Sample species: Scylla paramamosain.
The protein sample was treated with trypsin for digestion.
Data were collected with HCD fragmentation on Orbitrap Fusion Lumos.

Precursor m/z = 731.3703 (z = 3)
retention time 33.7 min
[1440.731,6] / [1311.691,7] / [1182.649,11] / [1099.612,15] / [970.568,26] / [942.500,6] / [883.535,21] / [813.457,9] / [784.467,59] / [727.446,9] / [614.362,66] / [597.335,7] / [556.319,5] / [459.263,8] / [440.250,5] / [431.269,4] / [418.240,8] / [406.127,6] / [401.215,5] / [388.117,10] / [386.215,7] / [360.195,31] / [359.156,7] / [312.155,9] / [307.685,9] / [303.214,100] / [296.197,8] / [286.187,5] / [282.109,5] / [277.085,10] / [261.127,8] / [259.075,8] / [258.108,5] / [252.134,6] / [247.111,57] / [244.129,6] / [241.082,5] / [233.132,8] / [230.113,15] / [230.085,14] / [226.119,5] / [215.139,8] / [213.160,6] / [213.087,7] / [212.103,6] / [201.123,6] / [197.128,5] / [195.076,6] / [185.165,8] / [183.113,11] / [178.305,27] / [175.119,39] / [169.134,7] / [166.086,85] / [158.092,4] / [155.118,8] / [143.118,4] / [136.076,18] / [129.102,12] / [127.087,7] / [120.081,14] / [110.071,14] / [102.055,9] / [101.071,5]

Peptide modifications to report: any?
Yes, namely oxidation on M2 and oxidation on M9.

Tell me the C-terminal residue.
That is arginine (R).

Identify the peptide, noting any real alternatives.
VM[Oxidation]LVTQEEM[Oxidation]ESVGLPVDKR (confidence 99%)

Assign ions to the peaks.
101.071 is imm Q, 102.055 is imm E, 158.092 is y1-NH3, 169.134 is internal PV-CO, 175.119 is y1, 183.113 is b2-CH4SO, 185.165 is internal LV-CO, 197.128 is internal PV, 201.123 is internal VT, 212.103 is internal TQ-H2O, 213.160 is internal LV, 230.113 is internal TQ, 233.132 is internal M[Oxidation]L-CO, 244.129 is internal DK, 247.111 is b2, 258.108 is internal QE, 259.075 is internal EM[Oxidation]-H2O, 261.127 is internal M[Oxidation]L, 277.085 is internal EM[Oxidation], 286.187 is y2-NH3, 296.197 is b3-CH4SO, 303.214 is y2, 307.685 is y5++, 312.155 is internal PVD, 359.156 is internal TQE, 360.195 is b3, 388.117 is internal EEM[Oxidation]-H2O, 401.215 is y3-NH3, 406.127 is internal EEM[Oxidation], 418.240 is y3, 431.269 is a4, 440.250 is internal PVDK, 459.263 is b4, 597.335 is y5-NH3, 614.362 is y5, 727.446 is y6, 784.467 is y7, 883.535 is y8, 970.568 is y9, 1099.612 is y10, 1182.649 is y11-CH4SO, 1311.691 is y12-CH4SO, 1440.731 is y13-CH4SO

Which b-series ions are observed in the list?
b2, b3 and b4.